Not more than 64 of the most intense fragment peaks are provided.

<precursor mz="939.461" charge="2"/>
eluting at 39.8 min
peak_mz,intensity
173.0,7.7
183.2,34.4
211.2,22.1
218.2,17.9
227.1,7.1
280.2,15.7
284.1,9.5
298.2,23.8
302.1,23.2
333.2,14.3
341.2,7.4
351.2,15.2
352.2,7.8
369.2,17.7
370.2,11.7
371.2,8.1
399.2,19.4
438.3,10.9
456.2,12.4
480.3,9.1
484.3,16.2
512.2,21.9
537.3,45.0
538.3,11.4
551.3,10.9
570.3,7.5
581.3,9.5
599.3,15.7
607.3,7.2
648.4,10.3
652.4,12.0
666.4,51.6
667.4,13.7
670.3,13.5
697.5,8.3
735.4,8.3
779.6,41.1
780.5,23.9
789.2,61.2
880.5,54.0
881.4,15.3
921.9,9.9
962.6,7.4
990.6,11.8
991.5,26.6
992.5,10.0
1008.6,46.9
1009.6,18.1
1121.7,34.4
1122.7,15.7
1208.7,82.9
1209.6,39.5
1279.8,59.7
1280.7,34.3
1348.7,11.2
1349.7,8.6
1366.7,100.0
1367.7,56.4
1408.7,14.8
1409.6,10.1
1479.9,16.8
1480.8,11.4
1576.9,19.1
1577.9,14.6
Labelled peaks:
218.2: y2 +AK
333.2: y3 +D
480.3: y4 +F
537.3: y5 +G
666.4: y6 +E
779.6: y7 +I
880.5: y8 +T
1008.6: y9 +Q
1121.7: y10 +I
1208.7: y11 +S
1279.8: y12 +A
1366.7: y13 +S
1479.9: y14 +L
1576.9: y15 +P
789.2: y15(2+)
173.0: b2 +N(deam)G
302.1: b3 +E
399.2: b4 +P
512.2: b5 +L
599.3: b6 +S
670.3: b7 +A
648.4: y6-H2O
990.6: y9-H2O
991.5: y9-NH3
1348.7: y13-H2O
284.1: b3-H2O
581.3: b6-H2O
652.4: b7-H2O
484.3: a5
538.3: y5 isotope
667.4: y6 isotope
780.5: y7 isotope
881.4: y8 isotope
992.5: y9-NH3 isotope
1009.6: y9 isotope
1122.7: y10 isotope
1209.6: y11 isotope
1280.7: y12 isotope
1367.7: y13 isotope
1480.8: y14 isotope
1577.9: y15 isotope
Proposed sequence: N(deam)GEPLSASIQTIEGFDAK
Assignment confidence: 98%
Molecular formula: C81H128N20O31
Calculated monoisotopic mass: 1876.9054 Da
Explained intensity: 80%
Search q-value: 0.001
Measured neutral mass: 1876.907 Da
Order not fixed by the main ion series: N1-G2, A17-K18

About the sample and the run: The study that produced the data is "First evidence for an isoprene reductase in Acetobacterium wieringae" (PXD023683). Proteins were proteolysed with trypsin. Spectra from Orbitrap Fusion Lumos, fragmentation method HCD. The fragment scans are low resolution (about ±0.5 m/z).